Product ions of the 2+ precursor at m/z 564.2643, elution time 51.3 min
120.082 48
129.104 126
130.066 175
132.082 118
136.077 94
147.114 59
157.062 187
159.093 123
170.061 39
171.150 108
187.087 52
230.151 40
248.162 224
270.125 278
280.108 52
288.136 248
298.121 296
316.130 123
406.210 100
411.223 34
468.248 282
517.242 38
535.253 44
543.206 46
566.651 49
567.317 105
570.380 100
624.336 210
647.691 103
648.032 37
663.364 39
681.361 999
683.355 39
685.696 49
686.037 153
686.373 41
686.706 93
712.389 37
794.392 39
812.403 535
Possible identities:
* EWMGGVGYTK (99%)
PTMs: none
Theoretical neutral mass: 1126.5117 Da
Intensity explained: 64%
Protein match: Short/branched chain specific acyl-CoA dehydrogenase, mitochondrial (ACADSB, P45954)
Location: 387-396
Protein's organism: Homo sapiens
Measured neutral mass: 1126.514 Da
Order not shown by the fragments: E1-W2
Matched peaks:
y(1)-H2O	129.104
immonium Y	136.077
y(1)	147.114
immonium W	159.093
y(2)-H2O	230.151
y(2)	248.162
a(2)	288.136
b(2)-H2O	298.121
b(2)	316.130
y(3)	411.223
y(4)	468.248
b(5)-H2O	543.206
y(5)	567.317
y(6)	624.336
y(7)	681.361
y(8)-H2O	794.392
y(8)	812.403

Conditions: The sample was taken from Homo sapiens. Fragmentation was done with HCD.